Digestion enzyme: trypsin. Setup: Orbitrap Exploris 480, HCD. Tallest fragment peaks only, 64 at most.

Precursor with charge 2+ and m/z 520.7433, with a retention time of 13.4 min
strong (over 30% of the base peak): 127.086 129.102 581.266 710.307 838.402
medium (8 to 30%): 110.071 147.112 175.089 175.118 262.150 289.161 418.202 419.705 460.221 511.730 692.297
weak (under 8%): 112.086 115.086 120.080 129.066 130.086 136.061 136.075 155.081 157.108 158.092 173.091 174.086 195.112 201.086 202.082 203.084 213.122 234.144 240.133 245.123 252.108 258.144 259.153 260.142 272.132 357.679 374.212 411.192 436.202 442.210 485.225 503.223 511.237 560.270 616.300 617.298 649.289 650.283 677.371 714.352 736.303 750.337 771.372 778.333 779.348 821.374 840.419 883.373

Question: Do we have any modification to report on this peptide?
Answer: No, none to report.

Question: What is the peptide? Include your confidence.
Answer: AMKEYEGGR (confidence 0.99)

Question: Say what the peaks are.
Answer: 175.118 is y1, 289.161 is y3, 418.202 is y4, 581.266 is y5, 710.307 is y6, 838.402 is y7, 419.705 is y7^2, 485.225 is y8^2, 203.084 is b2, 460.221 is b4, 157.108 is y1-H2O, 158.092 is y1-NH3, 272.132 is y3-NH3, 692.297 is y6-H2O, 821.374 is y7-NH3, 411.192 is y7-NH3^2, 442.210 is b4-H2O, 175.089 is a2, 240.133 is int(KE-H2O), 258.144 is int(KE), 260.142 is int(MK), 112.086 is immonium R-NH3, 136.075 is immonium Y

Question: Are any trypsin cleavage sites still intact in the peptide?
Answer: 1 in total, after K3.

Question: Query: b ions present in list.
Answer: b2 and b4.

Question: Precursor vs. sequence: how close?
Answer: The theoretical value, m/z 520.7451, yields a relative error of -3.5 ppm.